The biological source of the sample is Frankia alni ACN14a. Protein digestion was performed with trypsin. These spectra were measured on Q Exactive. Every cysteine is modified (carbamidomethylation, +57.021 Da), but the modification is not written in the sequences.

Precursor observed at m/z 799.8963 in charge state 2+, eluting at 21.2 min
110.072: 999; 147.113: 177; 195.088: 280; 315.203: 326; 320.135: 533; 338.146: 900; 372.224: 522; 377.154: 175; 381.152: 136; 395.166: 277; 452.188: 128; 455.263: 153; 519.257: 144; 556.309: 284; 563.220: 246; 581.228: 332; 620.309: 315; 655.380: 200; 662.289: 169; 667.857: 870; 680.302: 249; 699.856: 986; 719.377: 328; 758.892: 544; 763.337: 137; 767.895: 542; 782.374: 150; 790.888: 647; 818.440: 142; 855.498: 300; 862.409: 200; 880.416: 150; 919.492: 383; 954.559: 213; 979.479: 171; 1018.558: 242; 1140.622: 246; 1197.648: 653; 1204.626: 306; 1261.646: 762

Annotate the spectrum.
147.113 (y1 +K) | 315.203 (y3 +PA) | 372.224 (y4 +G) | 519.257 (y5 +M(+15.99)) | 620.309 (y6 +T) | 719.377 (y7 +V) | 818.440 (y8 +V) | 919.492 (y9 +T) | 1018.558 (y10 +V) | 1204.626 (y12 +GE) | 1261.646 (y13 +G) | 699.856 (y14(2+) +H) | 338.146 (b3 +EAH) | 395.166 (b4 +G) | 452.188 (b5 +G) | 581.228 (b6 +E) | 680.302 (b7 +V) | 880.416 (b9 +TV) | 979.479 (b10 +V) | 455.263 (y5-CH4SO) | 556.309 (y6-CH4SO) | 655.380 (y7-CH4SO) | 855.498 (y9-CH4SO) | 954.559 (y10-CH4SO) | 1140.622 (y12-CH4SO) | 1197.648 (y13-CH4SO) | 667.857 (y14-CH4SO(2+)) | 320.135 (b3-H2O) | 377.154 (b4-H2O) | 563.220 (b6-H2O) | 662.289 (b7-H2O) | 763.337 (b8-H2O) | 862.409 (b9-H2O) | 767.895 (p-CH4SO(2+)) | 790.888 (p-H2O(2+)) | 195.088 (internal HG) | 381.152 (internal HGGE) | 110.072 (H immonium)

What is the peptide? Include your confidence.
EAHGGEVTVVTM(+15.99)GPAK (confidence 99%)

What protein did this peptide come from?
Electron transfer flavoprotein subunit beta (fixA, Q0RDG6), residues 51 to 66.

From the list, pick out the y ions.
y1, y3, y4, y5, y6, y7, y8, y9, y10, y12, y13 and y14.

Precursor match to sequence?
Error in ppm: +0.7 (calculated m/z 799.8958).

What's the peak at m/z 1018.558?
m/z 1018.558 is assigned as y10, that is, the last 10 residues (VTVVTMGPAK), charge 1+.